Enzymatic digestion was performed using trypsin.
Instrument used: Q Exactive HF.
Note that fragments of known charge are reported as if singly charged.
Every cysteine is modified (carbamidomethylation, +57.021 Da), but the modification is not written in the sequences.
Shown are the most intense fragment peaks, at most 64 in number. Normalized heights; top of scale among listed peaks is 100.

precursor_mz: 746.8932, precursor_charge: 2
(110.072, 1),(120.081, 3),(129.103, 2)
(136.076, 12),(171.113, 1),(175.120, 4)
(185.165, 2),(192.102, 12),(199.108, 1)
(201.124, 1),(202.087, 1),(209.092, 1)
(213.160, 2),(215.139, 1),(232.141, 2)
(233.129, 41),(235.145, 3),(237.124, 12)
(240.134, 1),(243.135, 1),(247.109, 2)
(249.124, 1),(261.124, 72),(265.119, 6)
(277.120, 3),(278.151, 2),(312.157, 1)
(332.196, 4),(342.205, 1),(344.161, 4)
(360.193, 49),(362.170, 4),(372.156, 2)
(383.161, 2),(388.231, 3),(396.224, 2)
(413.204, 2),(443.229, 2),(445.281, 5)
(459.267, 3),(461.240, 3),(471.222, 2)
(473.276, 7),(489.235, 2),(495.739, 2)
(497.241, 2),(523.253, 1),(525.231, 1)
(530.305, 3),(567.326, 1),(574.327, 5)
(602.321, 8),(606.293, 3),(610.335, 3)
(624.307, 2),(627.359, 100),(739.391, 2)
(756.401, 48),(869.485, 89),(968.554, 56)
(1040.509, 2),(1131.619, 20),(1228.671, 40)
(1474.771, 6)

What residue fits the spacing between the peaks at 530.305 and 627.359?
Peak-to-peak difference 97.054; matches proline (P), residue mass 97.053.

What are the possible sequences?
* YTPYVIEPAAGVGR: 99%

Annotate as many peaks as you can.
  136.08 immonium Y
  171.11 int. TP-CO
  175.12 y1
  185.17 int. VI-CO
  199.11 int. TP
  213.16 int. VI
  215.14 int. IE-CO
  232.14 y2
  233.13 int. PY-CO
  237.12 a2
  240.13 int. PAA
  243.14 int. IE
  247.11 b2-H2O
  261.12 int. PY
  265.12 b2
  342.21 int. VIE
  344.16 b3-H2O
  360.19 int. PYV
  362.17 b3
  388.23 y4
  396.22 int. PAAGV
  459.27 y5
  461.24 int. TPYV
  473.28 int. PYVI
  497.24 a4
  525.23 b4
  530.31 y6
  602.32 int. PYVIE
  606.29 b5-H2O
  610.34 y7-NH3
  624.31 b5
  627.36 y7
  756.40 y8
  869.49 y9
  968.55 y10
  1131.62 y11
  1228.67 y12

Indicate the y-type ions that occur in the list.
y1, y2, y4, y5, y6, y7, y8, y9, y10, y11 and y12.

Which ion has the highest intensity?
That peak, m/z 627.359, is y7: the last 7 residues (PAAGVGR), charge 1+.

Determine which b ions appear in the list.
b2, b3, b4 and b5.